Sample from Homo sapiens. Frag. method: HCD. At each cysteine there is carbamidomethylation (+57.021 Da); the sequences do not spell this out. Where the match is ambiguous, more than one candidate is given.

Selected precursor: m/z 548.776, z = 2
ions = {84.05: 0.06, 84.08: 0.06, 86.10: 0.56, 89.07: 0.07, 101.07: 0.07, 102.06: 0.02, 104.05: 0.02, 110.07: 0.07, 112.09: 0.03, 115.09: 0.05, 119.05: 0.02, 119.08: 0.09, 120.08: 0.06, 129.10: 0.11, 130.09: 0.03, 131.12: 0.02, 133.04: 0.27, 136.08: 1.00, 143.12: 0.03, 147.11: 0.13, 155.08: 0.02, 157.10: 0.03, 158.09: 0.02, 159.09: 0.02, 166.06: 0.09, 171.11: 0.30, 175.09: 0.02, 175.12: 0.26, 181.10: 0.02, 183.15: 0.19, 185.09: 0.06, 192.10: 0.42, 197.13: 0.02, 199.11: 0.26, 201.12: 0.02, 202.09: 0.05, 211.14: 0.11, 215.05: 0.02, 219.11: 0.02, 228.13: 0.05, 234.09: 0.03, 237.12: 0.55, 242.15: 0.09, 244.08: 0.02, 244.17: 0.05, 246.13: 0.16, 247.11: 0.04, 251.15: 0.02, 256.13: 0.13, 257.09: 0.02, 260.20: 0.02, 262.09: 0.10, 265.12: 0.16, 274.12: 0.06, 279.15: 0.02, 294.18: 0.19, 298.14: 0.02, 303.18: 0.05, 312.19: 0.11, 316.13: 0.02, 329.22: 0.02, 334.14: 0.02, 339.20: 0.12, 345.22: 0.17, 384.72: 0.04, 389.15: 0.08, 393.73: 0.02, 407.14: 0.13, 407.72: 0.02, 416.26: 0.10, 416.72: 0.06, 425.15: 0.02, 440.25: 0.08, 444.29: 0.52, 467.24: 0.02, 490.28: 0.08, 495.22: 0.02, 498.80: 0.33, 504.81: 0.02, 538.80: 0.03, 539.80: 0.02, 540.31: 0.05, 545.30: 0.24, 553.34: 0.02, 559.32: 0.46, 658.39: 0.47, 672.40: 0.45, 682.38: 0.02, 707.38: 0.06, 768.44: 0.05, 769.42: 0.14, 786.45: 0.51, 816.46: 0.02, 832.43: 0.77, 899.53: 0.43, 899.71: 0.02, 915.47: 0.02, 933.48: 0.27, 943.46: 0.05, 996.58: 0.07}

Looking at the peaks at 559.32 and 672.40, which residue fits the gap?
The gap amounts to 113.08; the matching residue is leucine or isoleucine (L/I) at residue mass 113.08.

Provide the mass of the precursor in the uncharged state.
A neutral mass of 1095.537 Da follows from (m/z − 1.00728) × 2.

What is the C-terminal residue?
Arginine, R.

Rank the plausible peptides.
#1 YTCLDVGLR (99%)

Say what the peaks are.
mz,ion
175.12,y1
345.22,y3
444.29,y4
559.32,y5
672.40,y6
832.43,y7
416.72,y7^2+
933.48,y8
467.24,y8^2+
265.12,b2
425.15,b3
158.09,y1-NH3
407.72,y7-H2O^2+
915.47,y8-H2O
247.11,b2-H2O
407.14,b3-H2O
237.12,a2
129.10,internal VG-CO
143.12,internal GL-CO
157.10,internal VG
171.11,internal GL
234.09,internal TC-CO
244.08,internal TC-H2O
246.13,internal CL-CO
262.09,internal TC
274.12,internal CL
389.15,internal CLD
86.10,immonium L/I
112.09,immonium R-NH3
133.04,immonium C(cam)
136.08,immonium Y